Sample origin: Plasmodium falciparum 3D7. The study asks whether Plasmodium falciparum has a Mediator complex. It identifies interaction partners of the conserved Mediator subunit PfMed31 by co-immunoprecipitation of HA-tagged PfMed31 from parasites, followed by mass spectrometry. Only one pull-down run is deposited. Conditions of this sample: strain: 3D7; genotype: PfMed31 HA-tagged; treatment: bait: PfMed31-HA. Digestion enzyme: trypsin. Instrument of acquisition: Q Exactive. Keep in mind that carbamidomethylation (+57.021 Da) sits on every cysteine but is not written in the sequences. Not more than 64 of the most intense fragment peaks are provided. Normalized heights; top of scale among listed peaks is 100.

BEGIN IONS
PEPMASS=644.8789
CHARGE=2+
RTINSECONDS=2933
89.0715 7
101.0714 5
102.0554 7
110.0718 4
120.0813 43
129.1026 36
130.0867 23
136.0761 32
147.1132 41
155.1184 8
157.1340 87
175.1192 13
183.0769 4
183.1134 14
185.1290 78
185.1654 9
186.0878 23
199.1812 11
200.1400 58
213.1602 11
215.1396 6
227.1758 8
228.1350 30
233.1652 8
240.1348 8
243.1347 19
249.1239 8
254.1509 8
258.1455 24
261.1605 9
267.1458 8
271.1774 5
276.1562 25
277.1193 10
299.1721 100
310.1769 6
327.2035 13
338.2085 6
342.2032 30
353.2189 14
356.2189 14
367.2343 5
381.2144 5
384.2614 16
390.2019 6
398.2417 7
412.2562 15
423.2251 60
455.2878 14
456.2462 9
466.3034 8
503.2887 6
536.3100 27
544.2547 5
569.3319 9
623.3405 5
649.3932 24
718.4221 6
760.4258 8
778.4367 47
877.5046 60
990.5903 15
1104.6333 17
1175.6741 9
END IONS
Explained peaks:
147.1132 → y1
276.1562 → y2
423.2251 → y3
536.3100 → y4
649.3932 → y5
778.4367 → y6
877.5046 → y7
990.5903 → y8
1104.6333 → y9
1175.6741 → y10
185.1290 → b2
299.1721 → b3
412.2562 → b4
129.1026 → y1-H2O
130.0867 → y1-NH3
258.1455 → y2-H2O
760.4258 → y6-H2O
623.3405 → b6-NH3
157.1340 → a2
271.1774 → a3
384.2614 → a4
185.1654 → LV-CO internal
186.0878 → AN internal
199.1812 → LL-CO internal
200.1400 → NL-CO internal
213.1602 → LV internal
215.1396 → EL-CO internal
227.1758 → LL internal
228.1350 → NL internal
233.1652 → LF-CO internal
243.1347 → EL internal
249.1239 → FE-CO internal
261.1605 → LF internal
277.1193 → FE internal
327.2035 → NLV internal
338.2085 → ELL-H2O internal
342.2032 → LVE internal
356.2189 → ELL internal
390.2019 → LFE internal
398.2417 → ANLV internal
455.2878 → LVEL internal
456.2462 → NLVE internal
503.2887 → ELLF internal
102.0554 → imm(E)
120.0813 → imm(F)
Candidate: LANLVELLFEK
Match probability: 0.99
Modified residues: none
Calculated monoisotopic mass: 1287.7438 Da
Bond coverage: 10 of 10
Precursor neutral mass: 1287.743 Da
Order not fixed by the main ion series: none